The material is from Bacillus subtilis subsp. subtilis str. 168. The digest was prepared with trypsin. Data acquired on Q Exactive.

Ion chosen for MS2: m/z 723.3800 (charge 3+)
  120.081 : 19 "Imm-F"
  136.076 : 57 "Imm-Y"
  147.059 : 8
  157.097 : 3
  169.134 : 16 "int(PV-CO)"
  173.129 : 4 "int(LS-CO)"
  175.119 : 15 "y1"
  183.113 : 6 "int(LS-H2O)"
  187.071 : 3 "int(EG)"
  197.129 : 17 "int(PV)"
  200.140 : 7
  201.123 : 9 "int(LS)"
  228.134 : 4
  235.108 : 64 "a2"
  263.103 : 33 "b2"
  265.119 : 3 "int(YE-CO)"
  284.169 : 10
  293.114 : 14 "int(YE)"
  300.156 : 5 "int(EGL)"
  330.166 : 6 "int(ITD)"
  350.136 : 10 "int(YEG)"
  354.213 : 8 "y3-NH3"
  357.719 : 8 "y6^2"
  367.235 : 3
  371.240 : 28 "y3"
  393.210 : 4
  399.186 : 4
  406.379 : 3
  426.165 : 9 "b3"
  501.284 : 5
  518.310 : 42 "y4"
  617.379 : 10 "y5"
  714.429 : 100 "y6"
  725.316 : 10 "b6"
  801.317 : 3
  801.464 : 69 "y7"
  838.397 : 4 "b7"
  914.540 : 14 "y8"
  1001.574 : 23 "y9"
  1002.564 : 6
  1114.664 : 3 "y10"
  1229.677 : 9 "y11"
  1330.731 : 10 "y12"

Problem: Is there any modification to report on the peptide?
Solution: None to report.

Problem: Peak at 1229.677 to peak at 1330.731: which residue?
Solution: The observed gap, 101.054, agrees with the residue mass of threonine (T), 101.048.

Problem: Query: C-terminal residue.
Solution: The residue is arginine (R).

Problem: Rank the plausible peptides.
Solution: DFYEGLITDLSLSPVFPVR
Est. probability: 99%

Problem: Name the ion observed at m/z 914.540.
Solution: It is y8 at m/z 914.540: the last 8 residues (LSPVFPVR), charge 1+.